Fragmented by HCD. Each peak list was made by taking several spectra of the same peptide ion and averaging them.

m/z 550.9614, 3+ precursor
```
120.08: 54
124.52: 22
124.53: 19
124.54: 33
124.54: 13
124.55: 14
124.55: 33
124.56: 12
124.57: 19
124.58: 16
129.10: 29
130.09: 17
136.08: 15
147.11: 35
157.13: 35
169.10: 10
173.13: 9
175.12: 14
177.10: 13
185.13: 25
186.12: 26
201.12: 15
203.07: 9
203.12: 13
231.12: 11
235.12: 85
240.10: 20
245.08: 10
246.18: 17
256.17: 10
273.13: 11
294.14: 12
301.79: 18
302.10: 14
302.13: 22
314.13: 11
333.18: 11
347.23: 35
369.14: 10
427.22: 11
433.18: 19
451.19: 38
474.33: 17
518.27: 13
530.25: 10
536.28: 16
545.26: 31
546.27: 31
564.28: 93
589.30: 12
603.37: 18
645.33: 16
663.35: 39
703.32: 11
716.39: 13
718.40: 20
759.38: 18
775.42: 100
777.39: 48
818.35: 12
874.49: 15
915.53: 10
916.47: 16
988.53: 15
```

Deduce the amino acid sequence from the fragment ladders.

For the precursor at m/z 550.9614 in charge state 3+, the neutral mass is 1649.862 Da.

y fragments, read from the C-terminus, starting with one water and one proton (19.018):
y1 147.11: +128.09 = K
y2 246.18: +99.07 = V
y3 347.23: +101.05 = T
y4 474.33: +127.10 = L/I(+14.02)
y5 603.37: +129.04 = E
y6 718.40: +115.03 = D
y7 775.42: +57.02 = G
y8 874.49: +99.07 = V
y9 988.53: +114.04 = N
Taking the last y ion from MH+ leaves 662.34 = an unassigned stretch

We read the b series from the N-terminus, starting from a proton (1.007):
b2 235.12: +234.11 = a gap, perhaps A + Y, or F + S, or H + P
b4 451.19: +216.07 = a gap, perhaps D + T, or E + S
b5 564.28: +113.09 = L/I
b6 663.35: +99.07 = V
b7 777.39: +114.04 = N

These singly charged ions give only part of the sequence: [gap 234.11][gap 216.07]LVNVGDEL(+14.02)TVK. L = Leu or Ile.

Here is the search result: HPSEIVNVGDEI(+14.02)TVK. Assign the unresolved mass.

The gap of 234.11 is HP, calculated 234.112.
The gap of 216.07 is SE, calculated 216.075.
Whole peptide: calculated 1649.862 Da, measured 1649.862.

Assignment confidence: 0.99
Peak identities: 129.10 -> y1-18; 130.09 -> y1-17; 147.11 -> y1; 173.13 -> int TV-28; 201.12 -> int TV; 235.12 -> b2; 245.08 -> int DE; 246.18 -> y2; 302.10 -> int GDE; 314.13 -> int PSE; 347.23 -> y3; 427.22 -> int PSEI; 433.18 -> b4-18; 451.19 -> b4; 474.33 -> y4; 536.28 -> a5; 546.27 -> b5-18; 564.28 -> b5; 603.37 -> y5; 645.33 -> b6-18; 663.35 -> b6; 718.40 -> y6; 759.38 -> b7-18; 775.42 -> y7; 777.39 -> b7; 874.49 -> y8; 988.53 -> y9